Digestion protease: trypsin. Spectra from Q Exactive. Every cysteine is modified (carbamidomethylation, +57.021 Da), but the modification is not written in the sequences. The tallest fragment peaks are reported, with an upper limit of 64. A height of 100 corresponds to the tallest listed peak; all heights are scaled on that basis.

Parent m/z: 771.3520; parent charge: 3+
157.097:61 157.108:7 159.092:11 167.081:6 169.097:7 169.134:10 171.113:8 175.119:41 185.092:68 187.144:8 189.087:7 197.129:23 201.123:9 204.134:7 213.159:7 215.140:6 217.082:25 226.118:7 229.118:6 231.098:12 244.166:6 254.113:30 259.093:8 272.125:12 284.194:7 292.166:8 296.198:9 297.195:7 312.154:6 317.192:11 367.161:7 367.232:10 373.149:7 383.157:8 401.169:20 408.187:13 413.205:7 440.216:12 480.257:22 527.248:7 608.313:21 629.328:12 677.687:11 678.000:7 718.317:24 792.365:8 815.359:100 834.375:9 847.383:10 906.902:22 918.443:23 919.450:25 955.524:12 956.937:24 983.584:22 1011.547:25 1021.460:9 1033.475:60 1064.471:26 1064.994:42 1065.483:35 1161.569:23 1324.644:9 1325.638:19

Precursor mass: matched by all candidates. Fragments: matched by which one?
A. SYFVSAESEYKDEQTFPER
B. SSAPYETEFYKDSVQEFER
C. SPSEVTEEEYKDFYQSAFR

(C)
Matched b and y fragment ions: 2 for A, 2 for B and 12 for C.

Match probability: 0.99
Interpreted peaks: 157.097: a2, 157.108: y1-H2O, 167.081: b2-H2O, 175.119: y1, 185.092: b2, 189.087: int. SE-CO, 201.123: int. VT, 217.082: int. SE, 229.118: int. EV, 231.098: int. TE, 254.113: b3-H2O, 259.093: int. EE, 272.125: b3, 292.166: int. YK, 383.157: b4-H2O, 401.169: b4, 413.205: int. PSEV, 480.257: y4, 608.313: y5, 847.383: y13-H2O²⁺, 906.902: y14²⁺, 918.443: y7, 919.450: y7 iso1, 1033.475: y8, 1064.471: y17²⁺, 1161.569: y9, 1324.644: y10